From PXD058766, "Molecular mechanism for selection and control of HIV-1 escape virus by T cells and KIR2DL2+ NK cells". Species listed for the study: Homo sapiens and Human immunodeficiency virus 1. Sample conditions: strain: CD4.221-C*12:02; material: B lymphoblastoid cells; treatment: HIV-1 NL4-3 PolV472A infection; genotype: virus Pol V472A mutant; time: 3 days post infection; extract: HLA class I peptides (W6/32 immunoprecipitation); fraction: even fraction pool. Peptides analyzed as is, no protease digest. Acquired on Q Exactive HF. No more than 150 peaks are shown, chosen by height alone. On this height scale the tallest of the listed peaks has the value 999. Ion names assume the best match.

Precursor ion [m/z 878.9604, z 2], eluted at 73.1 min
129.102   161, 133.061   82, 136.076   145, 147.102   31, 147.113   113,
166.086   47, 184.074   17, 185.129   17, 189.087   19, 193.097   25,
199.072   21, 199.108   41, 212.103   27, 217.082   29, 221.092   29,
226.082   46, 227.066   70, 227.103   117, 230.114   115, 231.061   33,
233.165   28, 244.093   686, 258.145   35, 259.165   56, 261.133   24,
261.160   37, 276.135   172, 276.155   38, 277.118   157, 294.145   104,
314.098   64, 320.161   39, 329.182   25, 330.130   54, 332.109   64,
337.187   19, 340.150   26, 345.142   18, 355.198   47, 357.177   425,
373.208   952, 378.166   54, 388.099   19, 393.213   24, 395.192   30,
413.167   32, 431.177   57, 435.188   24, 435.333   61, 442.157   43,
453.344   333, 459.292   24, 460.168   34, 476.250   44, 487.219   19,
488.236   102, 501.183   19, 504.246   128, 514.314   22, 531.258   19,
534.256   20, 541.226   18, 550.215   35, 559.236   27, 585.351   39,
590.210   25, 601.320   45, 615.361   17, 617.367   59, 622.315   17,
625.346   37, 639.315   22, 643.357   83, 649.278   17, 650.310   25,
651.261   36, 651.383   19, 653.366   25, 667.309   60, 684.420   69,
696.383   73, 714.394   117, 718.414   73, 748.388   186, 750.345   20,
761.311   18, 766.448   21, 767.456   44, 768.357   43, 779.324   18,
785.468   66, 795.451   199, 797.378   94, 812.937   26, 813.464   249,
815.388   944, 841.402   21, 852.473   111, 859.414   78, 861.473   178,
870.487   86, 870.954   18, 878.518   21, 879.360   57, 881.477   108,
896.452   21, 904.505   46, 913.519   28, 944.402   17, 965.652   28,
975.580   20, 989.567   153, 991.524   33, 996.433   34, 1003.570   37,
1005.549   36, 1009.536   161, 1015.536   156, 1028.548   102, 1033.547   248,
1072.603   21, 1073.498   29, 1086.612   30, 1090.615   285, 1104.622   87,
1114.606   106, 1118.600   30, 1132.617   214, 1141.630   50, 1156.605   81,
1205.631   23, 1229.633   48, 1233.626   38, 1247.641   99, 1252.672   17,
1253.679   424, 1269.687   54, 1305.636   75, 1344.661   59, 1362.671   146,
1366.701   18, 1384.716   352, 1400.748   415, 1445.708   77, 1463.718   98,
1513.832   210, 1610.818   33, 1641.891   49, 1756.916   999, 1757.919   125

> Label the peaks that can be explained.
y1-H2O (129.102); immonium Y (136.076); y1 (147.113); b2-H2O (226.082); b2-NH3 (227.066); int(LF-CO) (233.165); b2 (244.093); y2-H2O (258.145); int(LF) (261.160); y2 (276.155); a3 (329.182); b3-NH3 (340.150); y3-H2O (355.198); b3 (357.177); y3 (373.208); int(YTK) (393.213); a4 (476.250); b4-NH3 (487.219); y4 (488.236); b4 (504.246); y5 (601.320); a5 (639.315); b5 (667.309); y6 (748.388); b6-H2O (750.345); b6 (768.357); y13-NH3++ (812.937); y7 (861.473); b7 (896.452); y8 (989.567); b8-H2O (991.524); b8 (1009.536); y9-H2O (1072.603); y9 (1090.615); b9 (1156.605); b10-NH3 (1252.672); y10 (1253.679); b10 (1269.687); b11-H2O (1366.701); b11 (1384.716); y11 (1400.748); y12 (1513.832); b13 (1610.818); y13 (1641.891); precursor (1756.916); precursor isotope (1757.919)

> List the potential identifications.
DQLFYTKIFLDPEK
Match confidence: high, 99%
Likely interfering peptide: EPRFIAVGYVDDTQF [z=2] - y1 (166.086); b2 (227.103); y2 (294.145); y3 (395.192); b5 (643.357); b6 (714.394); b7 (813.464); b8 (870.487); y8 (944.402); b9 (1033.547); b10 (1132.617); b11 (1247.641); b12 (1362.671); b13 (1463.718)